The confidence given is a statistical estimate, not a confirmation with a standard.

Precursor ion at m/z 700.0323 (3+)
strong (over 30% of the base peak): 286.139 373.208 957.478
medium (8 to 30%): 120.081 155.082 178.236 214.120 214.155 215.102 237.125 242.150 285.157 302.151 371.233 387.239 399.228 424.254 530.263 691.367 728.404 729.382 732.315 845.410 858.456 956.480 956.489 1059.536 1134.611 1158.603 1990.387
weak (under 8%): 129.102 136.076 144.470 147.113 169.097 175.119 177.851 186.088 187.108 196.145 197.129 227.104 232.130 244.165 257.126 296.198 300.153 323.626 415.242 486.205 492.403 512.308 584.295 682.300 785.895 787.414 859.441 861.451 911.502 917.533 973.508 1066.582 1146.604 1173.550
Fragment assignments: 147.11 is y1 +K, 373.21 is y3 +PE, 187.11 is y3^2+, 728.40 is y7, 859.44 is y8 +M, 956.49 is y9 +P, 215.10 is b2 +VN[+0.9840], 286.14 is b3 +A, 399.23 is b4 +I, 512.31 is b5 +L, 129.10 is y1-H2O, 371.23 is a4, 257.13 is internal ANA, 285.16 is internal NAV, 302.15 is internal PGF, 530.26 is internal PGFID, 120.08 is immonium F
Match: VN[+0.9840]AILPGFIDTPMANAVPEK, probable
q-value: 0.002 | Protein: (3R)-3-hydroxyacyl-CoA dehydrogenase (LOC113494539, A0A7E5VKA9) | Location: 189-208 | Protein's organism: Trichoplusia ni | Order taken from the database: V1-N2, P6-T11, A14-V17, P18-E19

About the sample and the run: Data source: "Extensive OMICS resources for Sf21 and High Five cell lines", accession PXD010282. Species in the dataset: Spodoptera frugiperda and Trichoplusia ni. The sample: strain: High Five; material: cells; extract: tryptic peptides, high pH reversed-phase prefractionated; method: MaxQuant Andromeda peak list, HCD FTMS. Cleaved with trypsin. Note that fragments of known charge are reported as if singly charged.